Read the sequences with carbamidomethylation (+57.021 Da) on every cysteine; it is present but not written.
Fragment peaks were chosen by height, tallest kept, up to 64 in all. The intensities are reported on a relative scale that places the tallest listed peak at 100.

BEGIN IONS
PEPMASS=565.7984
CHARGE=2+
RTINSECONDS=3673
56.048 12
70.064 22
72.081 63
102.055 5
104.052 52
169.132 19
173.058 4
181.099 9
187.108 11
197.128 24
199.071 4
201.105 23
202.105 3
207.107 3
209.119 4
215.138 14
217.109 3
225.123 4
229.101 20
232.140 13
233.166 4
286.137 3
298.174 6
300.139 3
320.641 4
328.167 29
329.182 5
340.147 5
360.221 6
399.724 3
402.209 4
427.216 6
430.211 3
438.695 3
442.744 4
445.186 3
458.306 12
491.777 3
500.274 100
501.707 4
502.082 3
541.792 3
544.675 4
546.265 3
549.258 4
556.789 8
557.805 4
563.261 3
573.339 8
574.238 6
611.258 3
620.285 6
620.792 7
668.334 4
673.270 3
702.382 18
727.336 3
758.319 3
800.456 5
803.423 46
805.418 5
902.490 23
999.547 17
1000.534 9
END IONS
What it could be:
  MPVTEDLLGR, confident
Theoretical neutral mass: 1129.5801 Da
Matched intensity: 72%
Organism: Haloferax mediterranei
Annotated peaks:
232.140: y2 +GR
458.306: y4 +LL
573.339: y5 +D
702.382: y6 +E
803.423: y7 +T
402.209: y7(2+)
902.490: y8 +V
999.547: y9 +P
500.274: y9(2+)
229.101: b2 +MP
328.167: b3 +V
442.744: y8-H2O(2+)
201.105: a2
556.789: p-H2O(2+)
169.132: internal PV-CO
197.128: internal PV
298.174: internal PVT
427.216: internal PVTE
70.064: Imm-P
72.081: Imm-V
102.055: Imm-E
104.052: Imm-M

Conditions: The sample under study is from Haloferax mediterranei ATCC 33500. Recorded for this sample: strain: R-4 (ATCC 33500); material: membrane fraction (detergent micelles); genotype: wild type; treatment: anaerobic with 50 mM nitrate (denitrifying); time: 6 days anaerobic incubation; medium: 20% salt water with 0.5% yeast extract; extract: Triton X-100 solubilised membrane proteins; method: reversed-phase peptide LC, positive ESI QTOF, Auto MS/MS. Digestion enzyme: trypsin. Which fragmentation method? CID.